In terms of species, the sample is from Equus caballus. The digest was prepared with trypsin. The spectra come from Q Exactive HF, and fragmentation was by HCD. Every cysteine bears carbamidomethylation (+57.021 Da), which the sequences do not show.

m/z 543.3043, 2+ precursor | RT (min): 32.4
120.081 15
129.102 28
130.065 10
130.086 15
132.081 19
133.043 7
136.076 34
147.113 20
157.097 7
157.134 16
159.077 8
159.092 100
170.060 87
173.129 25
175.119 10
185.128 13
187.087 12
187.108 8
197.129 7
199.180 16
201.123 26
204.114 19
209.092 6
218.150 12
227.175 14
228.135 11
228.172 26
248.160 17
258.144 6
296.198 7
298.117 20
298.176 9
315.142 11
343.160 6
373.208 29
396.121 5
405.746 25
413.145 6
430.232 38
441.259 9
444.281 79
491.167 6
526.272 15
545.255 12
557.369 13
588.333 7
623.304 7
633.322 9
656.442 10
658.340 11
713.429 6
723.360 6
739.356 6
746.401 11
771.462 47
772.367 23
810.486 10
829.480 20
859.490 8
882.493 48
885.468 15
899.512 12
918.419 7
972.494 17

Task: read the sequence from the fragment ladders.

Taking the precursor at m/z 543.3043 with its charge of 2+, we get a neutral mass of 1084.594 Da.

Start at 19.018 (water plus a proton) and follow the y series from the C-terminus:
y1 147.113: +128.095 = K
y2 248.160: +101.047 = T
y4 444.281: +196.121 = possibly P + V
y5 557.369: +113.088 = L/I
y6 656.442: +99.073 = V
y7 771.462: +115.020 = D
y8 899.512: +128.050 = Q
How far from the last y ion to MH+? 186.09 = W

That gives WQDVL(196.121 Da)TK; these steps do not settle the rest. Read L as L or I.

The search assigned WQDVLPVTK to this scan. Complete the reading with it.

196.121: PV, 196.121 by calculation
The peptide's calculated mass is 1084.592 Da.

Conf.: 0.99
Peaks accounted for: 129.10 -> y1-H2O; 130.09 -> y1-NH3; 147.11 -> y1; 159.09 -> imm(W); 248.16 -> y2; 298.12 -> b2-NH3; 298.18 -> int PVT; 315.14 -> b2; 343.16 -> int QDV; 413.15 -> b3-NH3; 441.26 -> y8-H2O++; 444.28 -> y4; 557.37 -> y5; 656.44 -> y6; 771.46 -> y7; 882.49 -> y8-NH3; 899.51 -> y8
Looks chimeric with: LSLNIDPDAK/2 at m/z 543.30, with 201.12 -> b2; 218.15 -> y2; 430.23 -> y4; 545.26 -> y5; 658.34 -> y6; 885.47 -> y8; 972.49 -> y9